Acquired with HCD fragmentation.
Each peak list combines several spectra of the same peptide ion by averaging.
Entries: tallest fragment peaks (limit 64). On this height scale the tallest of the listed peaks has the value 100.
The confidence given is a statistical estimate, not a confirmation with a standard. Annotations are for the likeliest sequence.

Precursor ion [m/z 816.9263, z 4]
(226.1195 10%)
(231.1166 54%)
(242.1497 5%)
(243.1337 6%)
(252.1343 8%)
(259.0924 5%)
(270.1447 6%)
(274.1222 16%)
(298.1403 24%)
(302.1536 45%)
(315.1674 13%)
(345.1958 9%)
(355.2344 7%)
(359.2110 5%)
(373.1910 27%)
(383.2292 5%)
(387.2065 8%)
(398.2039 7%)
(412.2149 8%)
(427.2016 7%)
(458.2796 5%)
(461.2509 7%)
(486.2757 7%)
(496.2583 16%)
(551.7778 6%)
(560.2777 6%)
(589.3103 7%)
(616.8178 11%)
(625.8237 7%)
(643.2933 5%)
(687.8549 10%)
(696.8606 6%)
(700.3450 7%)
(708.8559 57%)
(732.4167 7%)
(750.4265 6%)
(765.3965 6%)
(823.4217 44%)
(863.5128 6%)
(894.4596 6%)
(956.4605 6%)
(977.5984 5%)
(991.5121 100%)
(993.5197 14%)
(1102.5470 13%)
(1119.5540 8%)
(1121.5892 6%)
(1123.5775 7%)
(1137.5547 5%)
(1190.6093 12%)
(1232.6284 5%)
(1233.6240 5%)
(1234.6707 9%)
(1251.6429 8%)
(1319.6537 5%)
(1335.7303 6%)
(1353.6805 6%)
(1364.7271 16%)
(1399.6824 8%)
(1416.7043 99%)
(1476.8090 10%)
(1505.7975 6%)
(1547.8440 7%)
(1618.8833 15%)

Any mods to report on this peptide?
None to report.

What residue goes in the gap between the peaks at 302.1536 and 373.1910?
Between the peaks lies a gap of 71.0374, matching alanine (A), for which the residue mass is 71.0371.

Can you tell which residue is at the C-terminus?
The residue is lysine (K).

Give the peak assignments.
991.5121 y8; 1416.7043 y12; 708.8559 y12++; 231.1166 b2; 302.1536 b3; 823.4217 y6; 373.1910 b4; 298.1403 internal PEA; 496.2583 y8++; 274.1222 internal MAA; 1102.5470 y9-NH3; 1190.6093 y10; 226.1195 internal QP; 345.1958 a4; 412.2149 y6++; 1399.6824 y12-NH3; 387.2065 internal MAAI; 252.1343 internal PAT-H2O; 589.3103 y4; 461.2509 y3; 700.3450 y12-NH3++; 398.2039 internal QPAT; 486.2757 b5; 894.4596 y7; 243.1337 internal IE; 765.3965 y13++; 551.7778 y9-NH3++; 270.1447 internal PAT; 1353.6805 b12; 1319.6537 y11; 383.2292 internal PATL; 458.2796 a5; 259.0924 internal EE

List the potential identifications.
VMAAIEEEPVRQPATLIPEAQPAPHQWQK (99%)

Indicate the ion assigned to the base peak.
It is y8 at m/z 991.5121: the last 8 residues (PAPHQWQK), charge 1+.

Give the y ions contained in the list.
y3, y4, y6, y7, y8, y10, y11, y12 and y13.